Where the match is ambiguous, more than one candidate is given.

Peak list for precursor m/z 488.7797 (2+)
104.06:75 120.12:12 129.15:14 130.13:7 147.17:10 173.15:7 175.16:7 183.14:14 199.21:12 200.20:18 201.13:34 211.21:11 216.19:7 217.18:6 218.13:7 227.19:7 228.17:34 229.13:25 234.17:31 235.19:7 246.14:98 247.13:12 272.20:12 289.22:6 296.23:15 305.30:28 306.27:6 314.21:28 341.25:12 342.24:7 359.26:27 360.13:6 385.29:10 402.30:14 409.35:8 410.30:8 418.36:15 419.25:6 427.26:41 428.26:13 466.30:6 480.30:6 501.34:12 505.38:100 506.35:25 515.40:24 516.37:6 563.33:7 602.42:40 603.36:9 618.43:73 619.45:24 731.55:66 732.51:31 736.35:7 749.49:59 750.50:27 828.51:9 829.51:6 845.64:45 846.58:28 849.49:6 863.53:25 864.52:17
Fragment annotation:
ion	m/z
y1	147.17
y2	234.17
y3	305.30
y4	418.36
y5	505.38
y6	618.43
y7	731.55
y8	845.64
b2	246.14
b3	359.26
y1-H2O	129.15
y2-H2O	216.19
y8-NH3	828.51
b2-H2O	228.17
b3-H2O	341.25
a2	218.13
b3 iso1	360.13
y5 iso1	506.35
y6 iso1	619.45
y7 iso1	732.51
y8-NH3 iso1	829.51
y8 iso1	846.58
Candidate sequences:
  MNLISLASK	0.99
Modifications: none
Elemental formula: C42H77N11O13S
Calculated mass: 975.5423 Da
Intensity explained: 51%
Cleavages seen: 8 of 8
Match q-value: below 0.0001
Protein match: Carbamoyl phosphate synthase arginine-specific large chain (Nmar_1085, A9A4K3)
Location: 856-864
Organism: Nitrosopumilus maritimus
Neutral mass: 975.545 Da
Order taken from the database: none

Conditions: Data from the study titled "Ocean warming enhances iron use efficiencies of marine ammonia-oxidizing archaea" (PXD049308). Sampled organism(s): Nitrosopumilus maritimus SCM1. Conditions of this sample: strain: SCM1; material: whole cells; medium: trace metal clean medium with 1 mM ammonia. enzyme=trypsin. Run on Orbitrap Fusion. Fragment masses are of low resolution, good to about 0.5 m/z.